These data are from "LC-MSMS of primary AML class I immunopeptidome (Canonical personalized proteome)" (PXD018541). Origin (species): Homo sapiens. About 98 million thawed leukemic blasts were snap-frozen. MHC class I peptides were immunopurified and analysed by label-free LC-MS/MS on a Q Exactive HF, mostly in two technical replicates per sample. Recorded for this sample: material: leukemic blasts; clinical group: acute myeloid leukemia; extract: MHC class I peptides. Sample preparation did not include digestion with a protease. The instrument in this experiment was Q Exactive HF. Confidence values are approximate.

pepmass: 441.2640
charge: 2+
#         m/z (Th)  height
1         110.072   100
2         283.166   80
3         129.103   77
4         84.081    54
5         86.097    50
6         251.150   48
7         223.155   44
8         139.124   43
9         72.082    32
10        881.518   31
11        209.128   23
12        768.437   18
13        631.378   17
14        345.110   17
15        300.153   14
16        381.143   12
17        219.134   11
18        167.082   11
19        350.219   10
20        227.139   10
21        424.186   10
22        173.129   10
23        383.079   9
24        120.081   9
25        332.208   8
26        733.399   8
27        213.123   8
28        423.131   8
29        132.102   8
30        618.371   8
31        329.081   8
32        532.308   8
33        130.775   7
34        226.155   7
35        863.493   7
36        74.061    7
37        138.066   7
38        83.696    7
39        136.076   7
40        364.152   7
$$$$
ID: HLVKANSI [favoured]
Annotated peaks:
132.102 y1
219.134 y2
532.308 y5
631.378 y6
251.150 b2
350.219 b3
332.208 b3-H2O
733.399 b7-NH3
223.155 a2
881.518 prec
72.082 imm V
84.081 imm K-NH3
86.097 imm L/I
110.072 imm H